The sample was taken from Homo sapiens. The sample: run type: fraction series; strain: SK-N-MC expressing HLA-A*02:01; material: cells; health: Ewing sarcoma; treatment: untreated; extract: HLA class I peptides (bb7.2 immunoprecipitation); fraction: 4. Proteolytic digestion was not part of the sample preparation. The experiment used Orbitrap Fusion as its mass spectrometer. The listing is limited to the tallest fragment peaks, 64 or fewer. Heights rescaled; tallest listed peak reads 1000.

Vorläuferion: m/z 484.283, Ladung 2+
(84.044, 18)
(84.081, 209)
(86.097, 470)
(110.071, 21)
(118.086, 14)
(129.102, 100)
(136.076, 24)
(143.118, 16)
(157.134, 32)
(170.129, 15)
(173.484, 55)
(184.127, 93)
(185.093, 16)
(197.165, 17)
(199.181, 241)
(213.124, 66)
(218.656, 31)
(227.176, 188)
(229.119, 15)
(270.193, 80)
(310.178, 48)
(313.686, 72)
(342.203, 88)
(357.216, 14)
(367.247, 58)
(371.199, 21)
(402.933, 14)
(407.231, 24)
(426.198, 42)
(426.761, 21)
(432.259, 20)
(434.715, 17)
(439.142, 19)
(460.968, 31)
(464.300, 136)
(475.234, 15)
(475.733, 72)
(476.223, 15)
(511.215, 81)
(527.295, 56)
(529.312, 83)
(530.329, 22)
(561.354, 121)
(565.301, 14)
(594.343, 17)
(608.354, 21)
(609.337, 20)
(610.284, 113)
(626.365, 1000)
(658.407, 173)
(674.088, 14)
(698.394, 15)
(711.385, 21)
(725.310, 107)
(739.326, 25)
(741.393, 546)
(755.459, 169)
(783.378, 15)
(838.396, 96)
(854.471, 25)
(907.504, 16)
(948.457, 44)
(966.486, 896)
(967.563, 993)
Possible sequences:
1. IIDPPRTGV (confidence 0.99)
Modified residues: none
Monoisotopic mass: 966.5498 Da
Protein: Calcium-transporting ATPase type 2C member 1 (ATP2C1, P98194)
Location: 544-552
Taxon: Homo sapiens
Order not fixed by the main ion series: R6-G8
Assigned peaks: 626.365 y6; 967.563 precursor; 741.393 y7; 86.097 immonium L/I; 199.181 a2; 227.176 b2; 342.203 b3; 529.312 y5; 313.686 y6^2; 854.471 y8; 371.199 y7^2; 608.354 y6-18; 609.337 y6-17; 432.259 y4; 118.086 y1